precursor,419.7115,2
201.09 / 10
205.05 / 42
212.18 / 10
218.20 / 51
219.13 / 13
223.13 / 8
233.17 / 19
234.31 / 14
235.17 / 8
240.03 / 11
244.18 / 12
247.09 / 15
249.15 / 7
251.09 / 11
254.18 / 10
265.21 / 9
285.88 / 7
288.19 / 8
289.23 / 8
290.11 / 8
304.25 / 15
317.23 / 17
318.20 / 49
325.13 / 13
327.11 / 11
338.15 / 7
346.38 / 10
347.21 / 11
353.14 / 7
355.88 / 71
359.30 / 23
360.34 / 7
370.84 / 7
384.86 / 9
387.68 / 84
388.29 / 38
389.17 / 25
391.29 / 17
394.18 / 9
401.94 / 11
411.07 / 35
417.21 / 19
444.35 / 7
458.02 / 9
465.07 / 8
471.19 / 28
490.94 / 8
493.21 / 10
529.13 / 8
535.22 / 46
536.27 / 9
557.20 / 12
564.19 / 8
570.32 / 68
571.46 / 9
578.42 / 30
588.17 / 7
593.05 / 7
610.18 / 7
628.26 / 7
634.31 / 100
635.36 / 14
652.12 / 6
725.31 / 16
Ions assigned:
- y2, 218.20
- y3, 317.23
- y4, 388.29
- y5, 535.22
- y6, 634.31
- y7²⁺, 391.29
- b2, 205.05
- b3, 304.25
- y2-NH3, 201.09
- precursor-H2O²⁺, 411.07
- y5 M+1, 536.27
- y6 M+1, 635.36
Assignment: GM[Oxidation]VM[Oxidation]AVAK
How sure: secure, 99%
Modifications: oxidation on M2 and oxidation on M4; Elemental formula: C34H63N9O11S2; Calculated monoisotopic mass: 837.4088 Da; Precursor mass error: -0.5 ppm; Intensity explained: 33%; Backbone bonds with an ion: 6 of 7; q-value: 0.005; From protein: Threonine synthase (thrC, P04990); Residues: 62-69; Observed mass: 837.408 Da; Stretches of unproven order: A7-K8

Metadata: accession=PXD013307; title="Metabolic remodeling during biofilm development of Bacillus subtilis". In terms of species, the sample is from Bacillus subtilis subsp. subtilis NCIB 3610 = ATCC 6051 = DSM 10. Sample details: strain: NCIB 3610; material: pellicle biofilm cells; time: 28 h. Digestion was done with trypsin. Fragmentation: HCD. Fragment m/z values are accurate only to about 0.5.